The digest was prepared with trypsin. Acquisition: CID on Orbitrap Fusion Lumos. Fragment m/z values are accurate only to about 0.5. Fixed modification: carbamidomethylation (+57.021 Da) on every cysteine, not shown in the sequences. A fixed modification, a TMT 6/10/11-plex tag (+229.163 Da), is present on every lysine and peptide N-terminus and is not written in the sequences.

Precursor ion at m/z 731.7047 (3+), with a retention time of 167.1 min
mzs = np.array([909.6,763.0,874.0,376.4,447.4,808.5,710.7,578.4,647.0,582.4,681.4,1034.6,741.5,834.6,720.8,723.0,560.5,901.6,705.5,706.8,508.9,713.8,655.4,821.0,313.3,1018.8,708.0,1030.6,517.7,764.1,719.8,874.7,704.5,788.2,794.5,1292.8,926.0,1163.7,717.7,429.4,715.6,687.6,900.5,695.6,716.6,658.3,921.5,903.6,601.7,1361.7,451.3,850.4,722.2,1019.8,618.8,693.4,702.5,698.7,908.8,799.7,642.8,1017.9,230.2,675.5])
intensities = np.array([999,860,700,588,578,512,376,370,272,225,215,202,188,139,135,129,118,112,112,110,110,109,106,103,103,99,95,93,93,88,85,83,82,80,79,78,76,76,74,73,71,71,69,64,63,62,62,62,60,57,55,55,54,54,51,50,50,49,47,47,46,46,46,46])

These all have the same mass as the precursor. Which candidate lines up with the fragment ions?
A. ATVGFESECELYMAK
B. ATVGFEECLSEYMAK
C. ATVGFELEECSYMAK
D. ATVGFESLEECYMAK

Best fit: D
b and y ion matches: 7 for A, 6 for B, 6 for C and 13 for D.

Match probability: 99%
Peak annotations: 376.4 y1; 429.4 y2-H2O; 447.4 y2; 451.3 y5²⁺; 508.9 b8-H2O²⁺; 517.7 b8²⁺; 560.5 y3-H2O; 578.4 y3; 582.4 b9²⁺; 647.0 b10²⁺; 687.6 b5-H2O; 705.5 b5; 741.5 y4; 808.5 b12²⁺; 834.6 b6; 874.0 b13²⁺; 900.5 b14-H2O²⁺; 901.6 y5; 903.6 b7-H2O; 909.6 b14²⁺; 921.5 b7; 1030.6 y6; 1034.6 b8; 1163.7 b9; 1292.8 b10